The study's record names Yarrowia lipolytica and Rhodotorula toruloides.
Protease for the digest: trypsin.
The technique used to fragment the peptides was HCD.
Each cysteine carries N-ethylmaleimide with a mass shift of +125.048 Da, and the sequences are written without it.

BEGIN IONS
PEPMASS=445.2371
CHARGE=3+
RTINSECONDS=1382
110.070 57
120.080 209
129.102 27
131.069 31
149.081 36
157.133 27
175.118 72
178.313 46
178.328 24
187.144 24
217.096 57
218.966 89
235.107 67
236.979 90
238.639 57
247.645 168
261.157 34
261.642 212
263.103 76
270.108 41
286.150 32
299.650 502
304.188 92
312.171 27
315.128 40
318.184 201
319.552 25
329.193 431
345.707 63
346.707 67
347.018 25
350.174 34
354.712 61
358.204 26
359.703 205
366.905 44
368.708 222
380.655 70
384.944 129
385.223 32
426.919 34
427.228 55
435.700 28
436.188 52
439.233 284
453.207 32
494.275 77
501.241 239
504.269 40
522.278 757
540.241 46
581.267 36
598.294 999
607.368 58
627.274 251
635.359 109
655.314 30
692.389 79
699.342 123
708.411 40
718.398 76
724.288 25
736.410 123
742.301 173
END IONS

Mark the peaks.
110.070 imm. H; 175.118 y1; 261.642 b4^2+; 270.108 int PGD; 286.150 b2; 299.650 y6^2+; 318.184 b5^2+; 329.193 y3; 350.174 y7^2+; 359.703 b6-H2O^2+; 368.708 b6^2+; 385.223 b3; 439.233 prec-H2O^3+; 501.241 y5; 504.269 b4-H2O; 522.278 b4; 581.267 y6-NH3; 598.294 y6; 607.368 a5; 635.359 b5; 699.342 y7; 708.411 a6; 718.398 b6-H2O; 736.410 b6

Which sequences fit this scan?
ERVHLTPGDGPR [0.99]

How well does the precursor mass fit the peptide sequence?
The m/z should be 445.2372 in theory, so the error is -0.3 ppm.

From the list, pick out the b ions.
b2, b3, b4, b5 and b6.

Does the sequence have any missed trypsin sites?
Yes, 1; the enzyme did not cut after R2.

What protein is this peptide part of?
Carboxy-cis,cis-muconate cyclase (Rt10032_c05g2403, A0A511KEN5, Rhodotorula toruloides), residues 194 to 205; number of other genes with the same peptide: 2.